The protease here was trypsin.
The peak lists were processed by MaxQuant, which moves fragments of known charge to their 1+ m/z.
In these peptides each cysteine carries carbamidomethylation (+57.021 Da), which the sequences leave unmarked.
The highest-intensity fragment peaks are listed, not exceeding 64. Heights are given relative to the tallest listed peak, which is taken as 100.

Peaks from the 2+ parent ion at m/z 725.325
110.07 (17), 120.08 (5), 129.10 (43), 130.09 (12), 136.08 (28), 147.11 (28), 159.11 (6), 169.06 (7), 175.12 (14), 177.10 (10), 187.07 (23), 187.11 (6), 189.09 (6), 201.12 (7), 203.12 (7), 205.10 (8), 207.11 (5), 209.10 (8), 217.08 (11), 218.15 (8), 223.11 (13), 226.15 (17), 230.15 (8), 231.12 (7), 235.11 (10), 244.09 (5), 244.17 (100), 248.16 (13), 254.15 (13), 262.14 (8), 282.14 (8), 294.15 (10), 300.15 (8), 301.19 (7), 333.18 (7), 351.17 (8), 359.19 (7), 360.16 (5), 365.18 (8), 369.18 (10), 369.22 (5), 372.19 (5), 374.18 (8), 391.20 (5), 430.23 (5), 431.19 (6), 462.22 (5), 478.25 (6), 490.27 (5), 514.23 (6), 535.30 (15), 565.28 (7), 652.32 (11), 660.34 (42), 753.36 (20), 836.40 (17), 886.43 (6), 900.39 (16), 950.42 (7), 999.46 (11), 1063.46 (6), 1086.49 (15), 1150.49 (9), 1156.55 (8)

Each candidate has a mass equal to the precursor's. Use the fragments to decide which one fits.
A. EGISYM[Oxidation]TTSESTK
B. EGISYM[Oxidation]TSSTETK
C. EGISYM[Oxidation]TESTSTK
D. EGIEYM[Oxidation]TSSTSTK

Selected: B, EGISYM[Oxidation]TSSTETK. The b and y ion matches total 9 for A, 11 for B, 9 for C and 5 for D.

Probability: 0.99
Assigned peaks:
- y1-H2O, 129.10
- y1-NH3, 130.09
- imm. Y, 136.08
- y1, 147.11
- b2-H2O, 169.06
- b2, 187.07
- y2-H2O, 230.15
- y2, 248.16
- b3-H2O, 282.14
- b3, 300.15
- y3-H2O, 359.19
- b4-H2O, 369.18
- y4, 478.25
- y5, 565.28
- y6, 652.32
- y7, 753.36
- y8-CH4SO, 836.40
- y8, 900.39
- y9-CH4SO, 999.46
- y9, 1063.46
- y10-CH4SO, 1086.49
- y10, 1150.49